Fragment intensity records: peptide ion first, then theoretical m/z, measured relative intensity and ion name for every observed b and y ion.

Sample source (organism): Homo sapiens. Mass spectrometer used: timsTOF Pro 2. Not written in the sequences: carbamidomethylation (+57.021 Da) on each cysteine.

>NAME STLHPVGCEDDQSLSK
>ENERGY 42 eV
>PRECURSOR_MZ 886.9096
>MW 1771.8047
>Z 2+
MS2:
439.230 (0.48) (b4)
536.283 (1.00) (b5)
562.320 (0.38) (y5)
635.351 (0.21) (b6)
677.346 (0.37) (y6)
981.446 (0.57) (b9)
1138.468 (0.08) (y10)
1211.500 (0.54) (b11)
1237.536 (0.10) (y11)
1334.589 (0.12) (y12)
1471.648 (0.10) (y13)
//

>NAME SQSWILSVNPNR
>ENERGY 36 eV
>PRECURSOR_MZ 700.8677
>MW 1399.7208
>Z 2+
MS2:
303.130 (0.50) (b3)
386.215 (0.48) (y3)
489.209 (0.58) (b4)
500.258 (0.40) (y4)
599.326 (0.28) (y5)
602.293 (0.58) (b5)
686.358 (0.34) (y6)
715.377 (0.23) (b6)
799.442 (1.00) (y7)
912.526 (0.32) (y8)
1098.605 (0.48) (y9)
1185.637 (0.33) (y10)
//

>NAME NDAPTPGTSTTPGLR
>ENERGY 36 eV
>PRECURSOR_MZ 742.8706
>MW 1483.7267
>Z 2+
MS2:
230.077 (0.16) (b2)
301.114 (0.58) (b3)
398.167 (0.32) (b4)
442.277 (0.51) (y4)
499.215 (0.33) (b5)
543.325 (0.13) (y5)
644.373 (0.17) (y6)
731.405 (1.00) (y7)
754.337 (0.28) (b8)
832.452 (0.33) (y8)
841.369 (0.28) (b9)
889.474 (0.24) (y9)
986.527 (0.23) (y10)
1087.574 (0.21) (y11)
1184.627 (0.29) (y12)
1255.664 (0.15) (y13)
1310.622 (0.13) (b14)
//

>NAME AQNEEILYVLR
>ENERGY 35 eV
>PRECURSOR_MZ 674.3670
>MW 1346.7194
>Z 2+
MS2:
387.271 (0.78) (y3)
443.188 (1.00) (b4)
550.335 (0.42) (y4)
663.419 (0.61) (y5)
776.503 (0.46) (y6)
905.545 (0.98) (y7)
1034.588 (0.45) (y8)
1148.631 (0.65) (y9)
//

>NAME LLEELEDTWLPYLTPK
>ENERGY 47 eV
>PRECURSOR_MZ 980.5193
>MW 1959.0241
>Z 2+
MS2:
244.166 (0.59) (y2)
345.213 (0.32) (y3)
485.261 (1.00) (b4)
598.345 (0.75) (b5)
621.361 (0.42) (y5)
718.413 (0.81) (y6)
727.387 (0.27) (b6)
831.497 (0.92) (y7)
842.414 (0.52) (b7)
1017.577 (0.42) (y8)
1118.625 (0.29) (y9)
1129.541 (0.59) (b9)
1233.651 (0.66) (y10)
1242.625 (0.81) (b10)
1362.694 (0.27) (y11)
1475.778 (0.59) (y12)
//

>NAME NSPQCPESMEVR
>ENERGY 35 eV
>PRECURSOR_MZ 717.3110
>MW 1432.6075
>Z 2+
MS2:
299.135 (0.29) (b3)
403.230 (0.64) (y3)
621.302 (0.64) (y5)
684.277 (0.53) (b6)
750.345 (0.44) (y6)
847.398 (0.56) (y7)
1007.428 (1.00) (y8)
1135.487 (0.40) (y9)
1232.540 (0.31) (y10)
1319.572 (0.60) (y11)
//

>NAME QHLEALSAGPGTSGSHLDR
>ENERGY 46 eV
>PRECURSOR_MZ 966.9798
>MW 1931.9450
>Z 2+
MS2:
579.289 (0.64) (b5)
692.373 (1.00) (b6)
771.374 (0.54) (y7)
779.405 (0.73) (b7)
1026.496 (0.88) (y10)
1083.518 (0.09) (y11)
1154.555 (0.61) (y12)
1241.587 (0.41) (y13)
1554.751 (0.65) (y16)
//

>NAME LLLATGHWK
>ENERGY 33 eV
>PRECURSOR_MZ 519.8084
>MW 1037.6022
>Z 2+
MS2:
340.259 (0.44) (b3)
411.297 (0.59) (b4)
470.251 (0.10) (y3)
527.273 (0.35) (y4)
628.320 (0.64) (y5)
699.357 (0.86) (y6)
706.425 (0.39) (b7)
812.441 (1.00) (y7)
925.525 (0.35) (y8)
//

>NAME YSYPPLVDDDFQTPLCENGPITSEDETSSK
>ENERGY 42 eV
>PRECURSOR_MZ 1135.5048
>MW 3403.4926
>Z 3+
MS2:
414.166 (0.36) (b3)
422.225 (0.52) (y4)
625.791 (0.77) (y12^2)
666.294 (1.00) (y6)
721.356 (0.08) (b6)
795.337 (0.40) (y7)
820.424 (0.32) (b7)
827.349 (0.73) (y15^2)
882.369 (0.60) (y8)
932.417 (0.38) (y17^2)
935.451 (0.05) (b8)
982.941 (0.62) (y18^2)
983.416 (0.50) (y9)
1046.971 (0.42) (y19^2)
1050.478 (0.23) (b9)
1165.505 (0.39) (b10)
1193.553 (0.11) (y11)
1250.575 (0.71) (y12)
1440.632 (0.34) (b12)
1496.174 (0.30) (y27^2)
//

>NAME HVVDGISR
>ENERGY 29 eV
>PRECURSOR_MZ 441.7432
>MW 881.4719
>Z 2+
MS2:
262.151 (0.26) (y2)
336.203 (0.35) (b3)
375.235 (0.21) (y3)
432.257 (1.00) (y4)
451.230 (0.15) (b4)
508.251 (0.26) (b5)
547.283 (0.20) (y5)
621.336 (0.05) (b6)
646.352 (0.69) (y6)
745.420 (0.50) (y7)
//

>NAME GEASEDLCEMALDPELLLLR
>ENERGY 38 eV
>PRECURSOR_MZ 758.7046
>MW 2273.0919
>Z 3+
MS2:
345.140 (0.38) (b4)
427.279 (0.46) (y7^2)
484.792 (0.87) (y8^2)
514.371 (0.48) (y4)
627.455 (0.28) (y5)
756.498 (0.31) (y6)
853.551 (1.00) (y7)
862.325 (0.43) (b8)
968.578 (0.29) (y8)
991.367 (0.04) (b9)
1081.662 (0.26) (y9)
1122.408 (0.35) (b10)
1152.699 (0.44) (y10)
//

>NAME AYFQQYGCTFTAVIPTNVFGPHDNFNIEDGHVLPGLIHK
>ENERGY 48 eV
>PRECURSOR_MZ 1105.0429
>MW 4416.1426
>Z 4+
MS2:
235.108 (0.99) (b2)
510.235 (0.49) (b4)
638.293 (1.00) (b5)
777.498 (0.61) (y7)
801.357 (0.75) (b6)
858.378 (0.91) (b7)
1018.409 (0.45) (b8)
1070.647 (0.53) (y10)
1105.061 (0.84) (y20^2)
1178.595 (0.86) (y21^2)
1266.525 (0.42) (b10)
1384.201 (0.49) (y25^2)
1438.661 (0.47) (b25^2)
//

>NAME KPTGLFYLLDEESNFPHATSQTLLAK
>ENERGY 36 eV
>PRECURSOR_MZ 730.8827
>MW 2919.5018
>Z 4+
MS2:
331.234 (0.44) (y3)
404.224 (0.60) (b7^2)
444.318 (0.30) (y4)
460.766 (1.00) (b8^2)
497.308 (0.57) (b5)
545.366 (0.39) (y5)
574.821 (0.50) (b10^2)
583.830 (0.40) (y11^2)
644.377 (0.98) (b6)
657.364 (0.34) (y12^2)
747.380 (0.22) (b13^2)
757.902 (0.59) (y14^2)
804.401 (0.16) (b14^2)
807.440 (0.59) (b7)
822.423 (0.59) (y15^2)
861.504 (0.23) (y8)
877.935 (0.19) (b15^2)
886.944 (0.62) (y16^2)
920.524 (0.19) (b8)
932.541 (0.30) (y9)
944.458 (0.63) (y17^2)
1001.000 (0.47) (y18^2)
1033.608 (0.38) (b9)
1148.635 (0.24) (b10)
1166.653 (0.34) (y11)
//

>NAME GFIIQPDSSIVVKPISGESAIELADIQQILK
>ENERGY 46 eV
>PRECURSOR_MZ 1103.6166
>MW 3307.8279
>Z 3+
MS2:
318.181 (0.44) (b3)
431.265 (0.92) (b4)
501.340 (0.40) (y4)
559.324 (0.49) (b5)
629.398 (0.55) (y5)
857.509 (0.67) (y7)
928.546 (0.53) (y8)
1013.546 (0.60) (b20^2)
1027.081 (0.87) (y19^2)
1041.630 (0.82) (y9)
1157.620 (0.25) (b11)
1170.673 (0.55) (y10)
1182.691 (0.58) (y22^2)
1375.763 (1.00) (y26^2)
1439.792 (0.77) (y27^2)
//